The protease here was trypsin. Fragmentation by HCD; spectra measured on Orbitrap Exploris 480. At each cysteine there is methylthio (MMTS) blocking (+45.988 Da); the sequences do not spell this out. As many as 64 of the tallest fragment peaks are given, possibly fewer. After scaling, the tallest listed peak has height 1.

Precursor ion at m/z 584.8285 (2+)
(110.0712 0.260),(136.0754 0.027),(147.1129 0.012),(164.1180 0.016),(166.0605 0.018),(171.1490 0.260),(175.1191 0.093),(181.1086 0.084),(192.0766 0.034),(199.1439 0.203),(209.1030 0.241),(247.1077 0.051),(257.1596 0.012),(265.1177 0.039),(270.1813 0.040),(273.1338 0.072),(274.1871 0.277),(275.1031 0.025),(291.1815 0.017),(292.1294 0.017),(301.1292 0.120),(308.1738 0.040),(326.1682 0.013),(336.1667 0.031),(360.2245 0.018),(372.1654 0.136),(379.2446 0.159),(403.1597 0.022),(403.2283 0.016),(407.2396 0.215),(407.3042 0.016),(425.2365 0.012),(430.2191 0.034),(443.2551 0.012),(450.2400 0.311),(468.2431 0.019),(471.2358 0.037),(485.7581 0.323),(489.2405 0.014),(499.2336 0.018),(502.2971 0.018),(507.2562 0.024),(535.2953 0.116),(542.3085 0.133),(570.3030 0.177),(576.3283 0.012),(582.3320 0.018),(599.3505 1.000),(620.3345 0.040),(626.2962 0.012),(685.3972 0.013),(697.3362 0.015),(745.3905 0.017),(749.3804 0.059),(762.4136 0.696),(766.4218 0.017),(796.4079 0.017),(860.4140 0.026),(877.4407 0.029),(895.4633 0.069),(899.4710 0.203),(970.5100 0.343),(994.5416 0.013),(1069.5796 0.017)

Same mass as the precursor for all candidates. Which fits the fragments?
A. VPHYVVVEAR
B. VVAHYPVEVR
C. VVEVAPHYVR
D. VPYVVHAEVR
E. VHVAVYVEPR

B. Per candidate, the matched b and y ions number 4 for A, 19 for B, 9 for C, 8 for D and 6 for E.

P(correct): 99%
Interpreted peaks: y1 +R = 175.1191 | y2 +V = 274.1871 | y3 +E = 403.2283 | y4 +V = 502.2971 | y5 +P = 599.3505 | y6 +Y = 762.4136 | y7 +H = 899.4710 | y7^2 = 450.2400 | y8 +A = 970.5100 | y8^2 = 485.7581 | y9 +V = 1069.5796 | y9^2 = 535.2953 | b2 +VV = 199.1439 | b3 +A = 270.1813 | b4 +H = 407.2396 | b5 +Y = 570.3030 | b7 +PV = 766.4218 | b8 +E = 895.4633 | b9 +V = 994.5416 | y2-NH3 = 257.1596 | y6-NH3 = 745.3905 | a2 = 171.1490 | a4 = 379.2446 | a5 = 542.3085 | int. AH-CO = 181.1086 | int. AH = 209.1030 | int. HY-CO = 273.1338 | int. HY = 301.1292 | int. VAH = 308.1738 | int. PVE = 326.1682 | int. AHY = 372.1654 | int. PVEV = 425.2365 | int. VAHY = 471.2358 | imm. H = 110.0712 | imm. Y = 136.0754
Probably co-isolated: EYQELM[+15.9949]NVK (2+, m/z 585.28): y1 = 147.1129 | y3 = 360.2245 | y4 = 507.2562 | y6 = 749.3804 | y7 = 877.4407